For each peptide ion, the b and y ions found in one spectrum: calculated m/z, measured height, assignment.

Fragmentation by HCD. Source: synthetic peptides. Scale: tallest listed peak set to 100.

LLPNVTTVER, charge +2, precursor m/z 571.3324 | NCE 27
458.248 / 100 = y(8)++
915.489 / 18 = y(8)
605.325 / 7 = y(5)
227.175 / 5 = b(2)
704.394 / 4 = y(6)
818.437 / 3 = y(7)
504.278 / 2 = y(4)
514.790 / 2 = y(9)++
403.230 / 1 = y(3)
175.119 / 1 = y(1)
304.162 / 1 = y(2)
537.340 / 1 = b(5)
1028.573 / 1 = y(9)
409.722 / 1 = y(7)++
303.166 / 1 = y(5)++
324.228 / 1 = b(3)
638.387 / 1 = b(6)
438.271 / 1 = b(4)

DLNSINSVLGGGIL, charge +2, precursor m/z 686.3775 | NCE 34
229.118 / 100 = b(2)
132.102 / 90 = y(1)
245.186 / 71 = y(2)
430.193 / 63 = b(4)
343.161 / 43 = b(3)
529.334 / 31 = y(6)
843.421 / 22 = b(8)
543.277 / 21 = b(5)

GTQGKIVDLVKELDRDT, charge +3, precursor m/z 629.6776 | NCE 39
748.347 / 100 = y(6)
876.442 / 92 = y(7)
619.305 / 59 = y(5)
159.076 / 56 = b(2)
391.194 / 45 = y(3)
120.066 / 33 = y(1)
799.431 / 29 = b(8)
975.511 / 27 = y(8)
438.725 / 23 = y(7)++
585.336 / 22 = b(6)
1203.622 / 21 = y(10)
506.221 / 21 = y(4)
1088.595 / 18 = y(9)
1302.690 / 16 = y(11)
912.515 / 13 = b(9)
684.404 / 10 = b(7)
472.251 / 9 = b(5)
344.156 / 8 = b(4)
800.949 / 7 = y(14)++
488.259 / 7 = y(8)++
651.849 / 6 = y(11)++
287.135 / 5 = b(3)
1415.774 / 4 = y(12)
544.801 / 4 = y(9)++

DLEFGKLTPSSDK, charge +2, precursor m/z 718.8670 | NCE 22
661.354 / 100 = y(12)++
533.257 / 89 = y(5)
540.290 / 79 = y(10)++
604.812 / 70 = y(11)++
932.505 / 69 = y(9)
358.161 / 63 = b(3)
747.388 / 57 = y(7)
904.477 / 50 = b(8)
634.304 / 49 = y(6)
1079.573 / 46 = y(10)
229.118 / 43 = b(2)
803.430 / 31 = b(7)
1290.621 / 26 = b(12)
690.346 / 23 = b(6)
147.113 / 20 = y(1)
1208.616 / 19 = y(11)
875.483 / 18 = y(8)
505.229 / 15 = b(4)
562.251 / 13 = b(5)
262.140 / 13 = y(2)
349.172 / 9 = y(3)